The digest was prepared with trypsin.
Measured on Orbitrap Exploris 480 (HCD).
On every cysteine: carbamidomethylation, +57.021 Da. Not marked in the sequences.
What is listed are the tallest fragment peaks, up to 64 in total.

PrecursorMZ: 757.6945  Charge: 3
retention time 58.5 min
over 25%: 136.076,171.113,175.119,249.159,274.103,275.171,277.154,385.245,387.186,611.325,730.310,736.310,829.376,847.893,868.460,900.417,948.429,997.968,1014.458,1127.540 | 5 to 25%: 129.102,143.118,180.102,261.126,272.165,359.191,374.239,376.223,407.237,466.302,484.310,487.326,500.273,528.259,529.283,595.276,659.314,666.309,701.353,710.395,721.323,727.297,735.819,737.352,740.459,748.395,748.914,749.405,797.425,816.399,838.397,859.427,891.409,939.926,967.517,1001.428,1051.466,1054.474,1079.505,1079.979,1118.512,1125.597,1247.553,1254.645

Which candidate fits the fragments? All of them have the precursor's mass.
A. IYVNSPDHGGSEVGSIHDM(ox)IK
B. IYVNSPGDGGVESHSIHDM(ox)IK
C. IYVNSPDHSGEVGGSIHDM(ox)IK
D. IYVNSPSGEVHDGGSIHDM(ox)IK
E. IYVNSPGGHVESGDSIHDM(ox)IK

E, i.e. IYVNSPGGHVESGDSIHDM(ox)IK. Per candidate, the matched b and y ions number 10 for A, 10 for B, 10 for C, 10 for D and 12 for E.

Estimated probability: 0.99
Fragment matches: 407.237 = y3+ | 659.314 = y5+ | 859.427 = y7+ | 1118.512 = y10+ | 1247.553 = y11+ | 847.893 = y16++ | 891.409 = y17++ | 948.429 = y18++ | 997.968 = y19++ | 1079.505 = y20++ | 277.154 = b2+ | 376.223 = b3+ | 129.102 = y1-H2O+ | 1014.458 = y9-NH3+ | 939.926 = y18-NH3++ | 1054.474 = b20-NH3++ | 249.159 = a2+ | 136.076 = Y immonium
Likely interfering peptide: SDAIINAVSDTHDR (2+, m/z 757.36): 175.119 = y1+ | 274.103 = b3+ | 387.186 = b4+ | 500.273 = b5+ | 730.310 = y6+ | 829.376 = y7+ | 900.417 = y8+ | 1127.540 = y10+